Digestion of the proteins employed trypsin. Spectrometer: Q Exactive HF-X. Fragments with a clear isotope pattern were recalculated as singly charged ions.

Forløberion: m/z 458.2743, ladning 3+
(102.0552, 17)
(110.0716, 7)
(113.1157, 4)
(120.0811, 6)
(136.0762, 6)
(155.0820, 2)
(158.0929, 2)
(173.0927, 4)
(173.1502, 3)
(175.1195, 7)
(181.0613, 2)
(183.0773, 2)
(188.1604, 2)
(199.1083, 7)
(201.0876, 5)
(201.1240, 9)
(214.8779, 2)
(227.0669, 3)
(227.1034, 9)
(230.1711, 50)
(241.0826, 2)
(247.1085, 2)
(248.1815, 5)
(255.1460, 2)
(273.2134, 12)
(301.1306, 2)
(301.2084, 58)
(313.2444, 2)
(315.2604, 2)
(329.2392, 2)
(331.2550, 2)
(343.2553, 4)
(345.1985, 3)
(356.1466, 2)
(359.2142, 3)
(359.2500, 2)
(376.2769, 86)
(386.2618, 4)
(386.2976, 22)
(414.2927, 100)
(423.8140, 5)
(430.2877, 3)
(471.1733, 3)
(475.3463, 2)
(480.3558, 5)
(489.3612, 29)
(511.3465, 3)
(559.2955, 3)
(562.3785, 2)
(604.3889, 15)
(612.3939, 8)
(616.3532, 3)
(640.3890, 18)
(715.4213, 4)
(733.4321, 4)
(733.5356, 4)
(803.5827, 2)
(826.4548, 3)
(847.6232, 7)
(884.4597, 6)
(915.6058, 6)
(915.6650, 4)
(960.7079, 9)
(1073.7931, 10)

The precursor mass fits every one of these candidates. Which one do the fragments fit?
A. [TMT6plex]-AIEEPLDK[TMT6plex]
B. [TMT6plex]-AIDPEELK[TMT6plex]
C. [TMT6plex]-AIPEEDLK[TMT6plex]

Option C, [TMT6plex]-AIPEEDLK[TMT6plex].

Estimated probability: 99%
Peak identities: 414.2927 [b2+] | 376.2769 [y1+] | 301.2084 [b1+] | 230.1711 [tag ion] | 489.3612 [y2+] | 386.2976 [a2+] | 640.3890 [b4+] | 102.0552 [imm(E)] | 604.3889 [y3+] | 273.2134 [a1+] | 227.1034 [internal PE] | 612.3939 [a4+] | 199.1083 [internal PE-CO] | 884.4597 [b6+] | 715.4213 [y4-H2O+] | 733.4321 [y4+] | 511.3465 [b3+] | 471.1733 [internal PEED] | 356.1466 [internal PEE] | 359.2500 [y1-NH3+]